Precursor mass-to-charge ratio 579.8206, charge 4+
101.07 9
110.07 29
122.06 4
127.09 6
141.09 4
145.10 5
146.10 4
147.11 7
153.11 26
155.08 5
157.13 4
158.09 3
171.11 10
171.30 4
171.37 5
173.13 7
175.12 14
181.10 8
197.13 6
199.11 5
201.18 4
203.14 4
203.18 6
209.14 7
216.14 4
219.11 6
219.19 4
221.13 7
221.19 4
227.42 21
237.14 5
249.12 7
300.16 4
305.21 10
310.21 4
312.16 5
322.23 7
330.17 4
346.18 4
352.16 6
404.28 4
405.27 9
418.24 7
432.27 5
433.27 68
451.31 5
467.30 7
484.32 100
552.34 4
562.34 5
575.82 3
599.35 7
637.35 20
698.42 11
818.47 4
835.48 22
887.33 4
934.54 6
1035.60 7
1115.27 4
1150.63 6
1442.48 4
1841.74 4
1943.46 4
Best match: [iTRAQ8plex]-QFGPTFALDTVHVDPVIR
Confidence: 0.99
Mods: an iTRAQ 8-plex tag on the N-terminus
Backbone bonds with an ion: 11 of 17
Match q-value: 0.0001
Peak identities:
m/z 484.32: y4
m/z 433.27: b1
m/z 110.07: Imm-H
m/z 835.48: b5
m/z 637.35: b3
m/z 175.12: y1
m/z 698.42: y6
m/z 171.11: internal PT-CO
m/z 305.21: cleaved tag
m/z 405.27: a1
m/z 101.07: Imm-Q
m/z 181.10: internal PT-H2O
m/z 209.14: internal VH-CO
m/z 1035.60: y9
m/z 599.35: y5
m/z 467.30: y4-NH3
m/z 418.24: y7^2+
m/z 221.13: internal TF-CO
m/z 249.12: internal TF
m/z 1150.63: y10
m/z 219.11: internal FA
m/z 127.09: internal GP-CO
m/z 352.16: internal HVD
m/z 934.54: y8
m/z 197.13: internal PV
m/z 199.11: internal PT
m/z 155.08: internal GP
m/z 237.14: internal VH
m/z 552.34: a2
m/z 346.18: internal PTF
m/z 330.17: internal LDT
m/z 575.82: y10^2+
m/z 158.09: y1-NH3

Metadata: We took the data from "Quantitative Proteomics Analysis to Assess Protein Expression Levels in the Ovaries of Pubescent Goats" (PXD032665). Derived from Capra hircus. Digestion of the proteins employed trypsin. For these measurements the instrument was Q Exactive HF.